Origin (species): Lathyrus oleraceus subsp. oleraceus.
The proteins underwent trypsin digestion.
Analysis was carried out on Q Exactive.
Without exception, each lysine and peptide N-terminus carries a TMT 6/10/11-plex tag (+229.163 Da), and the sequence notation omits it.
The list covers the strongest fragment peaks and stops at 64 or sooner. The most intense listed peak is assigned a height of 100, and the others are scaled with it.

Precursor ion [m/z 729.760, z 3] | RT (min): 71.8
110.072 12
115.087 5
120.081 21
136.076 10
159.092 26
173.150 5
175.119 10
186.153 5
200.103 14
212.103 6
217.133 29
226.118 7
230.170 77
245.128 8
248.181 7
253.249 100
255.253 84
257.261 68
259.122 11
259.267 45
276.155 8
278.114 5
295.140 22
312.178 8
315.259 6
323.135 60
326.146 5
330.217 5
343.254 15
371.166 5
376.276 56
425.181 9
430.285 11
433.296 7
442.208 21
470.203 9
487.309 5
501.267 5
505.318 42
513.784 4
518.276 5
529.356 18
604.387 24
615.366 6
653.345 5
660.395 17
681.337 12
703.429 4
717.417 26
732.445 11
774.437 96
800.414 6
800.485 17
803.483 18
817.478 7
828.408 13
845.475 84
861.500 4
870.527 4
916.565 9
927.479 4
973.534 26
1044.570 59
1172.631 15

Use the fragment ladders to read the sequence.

From precursor m/z 729.760 and charge 3+, the neutral mass comes to 2186.258 Da.

y ions, from the C-terminus, starting at water plus a proton (19.018):
y1 376.276: +357.258 = K(+229.16)
y2 505.318: +129.042 = E
y3 604.387: +99.069 = V
y4 732.445: +128.058 = Q
y5 803.483: +71.038 = A
y6 916.565: +113.082 = L/I
Delta mass, final y ion to intact peptide (MH+): 1270.70 = a stretch that the mass alone does not identify

The b series goes from the N-terminus, and its starting value is a proton (1.007):
b1 343.254: +342.247 = L/I with the terminal +229.16
b2 430.285: +87.031 = S
b3 529.356: +99.071 = V
b4 660.395: +131.039 = M
b5 717.417: +57.022 = G
b6 774.437: +57.020 = G
b7 845.475: +71.038 = A
b8 973.534: +128.059 = Q
b9 1044.570: +71.036 = A
b 1172.631: +128.061 = a mass that would fit Q, or A + G

From b 1172.631, y 916.565 and the neutral mass: 99.08 = V

What the steps support is LSVMGGAQA[128.061 Da]VLAQVEK; they leave the rest open. Each L may be isoleucine.

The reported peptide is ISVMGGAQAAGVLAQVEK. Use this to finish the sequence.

Gap 128.061 -> AG (128.059)
Its calculated mass is 2186.250 Da, and the precursor gives 2186.258.

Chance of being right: 0.99
Annotated peaks:
  376.28 y1
  505.32 y2
  604.39 y3
  732.45 y4
  803.48 y5
  916.57 y6
  343.25 b1
  430.29 b2
  529.36 b3
  660.40 b4
  717.42 b5
  774.44 b6
  845.48 b7
  973.53 b8
  1044.57 b9
  1172.63 b11
  487.31 y2-H2O
  315.26 a1
  817.48 a7
  200.10 internal AAG
  230.17 whole tag